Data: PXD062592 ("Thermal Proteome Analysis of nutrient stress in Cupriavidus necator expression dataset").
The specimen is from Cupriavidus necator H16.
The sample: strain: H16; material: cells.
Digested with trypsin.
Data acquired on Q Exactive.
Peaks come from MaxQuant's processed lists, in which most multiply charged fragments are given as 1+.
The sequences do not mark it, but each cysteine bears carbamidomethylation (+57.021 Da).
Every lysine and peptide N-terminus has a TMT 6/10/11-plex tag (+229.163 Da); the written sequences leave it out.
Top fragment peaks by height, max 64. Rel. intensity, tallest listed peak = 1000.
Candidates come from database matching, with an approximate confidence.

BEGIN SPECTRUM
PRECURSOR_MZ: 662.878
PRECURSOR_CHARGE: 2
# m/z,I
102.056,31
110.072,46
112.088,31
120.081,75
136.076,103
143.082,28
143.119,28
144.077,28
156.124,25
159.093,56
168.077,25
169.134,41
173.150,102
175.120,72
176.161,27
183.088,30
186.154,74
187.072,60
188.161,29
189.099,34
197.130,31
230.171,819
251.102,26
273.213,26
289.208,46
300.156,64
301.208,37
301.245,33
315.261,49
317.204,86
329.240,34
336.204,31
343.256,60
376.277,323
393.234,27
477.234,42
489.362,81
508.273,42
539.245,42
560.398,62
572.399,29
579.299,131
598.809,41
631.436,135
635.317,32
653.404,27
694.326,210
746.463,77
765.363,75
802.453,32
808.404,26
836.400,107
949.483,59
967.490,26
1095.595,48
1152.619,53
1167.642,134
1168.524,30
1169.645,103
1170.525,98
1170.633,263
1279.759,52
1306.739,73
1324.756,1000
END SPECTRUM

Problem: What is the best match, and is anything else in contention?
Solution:
#1 SFDDAALK	secure, 99%

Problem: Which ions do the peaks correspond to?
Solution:
- y1, 376.277
- y2, 489.362
- y3, 560.398
- y4, 631.436
- y5, 746.463
- b1, 317.204
- b3, 579.299
- b4, 694.326
- b5, 765.363
- b6, 836.400
- b7, 949.483
- a1, 289.208
- a6, 808.404
- parent, 1324.756
- immonium F, 120.081
- cleaved tag, 230.171

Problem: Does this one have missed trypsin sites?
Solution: Zero.

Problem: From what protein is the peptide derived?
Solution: Large ribosomal subunit protein uL1 (rplA, Q0K603), residues 179 to 186.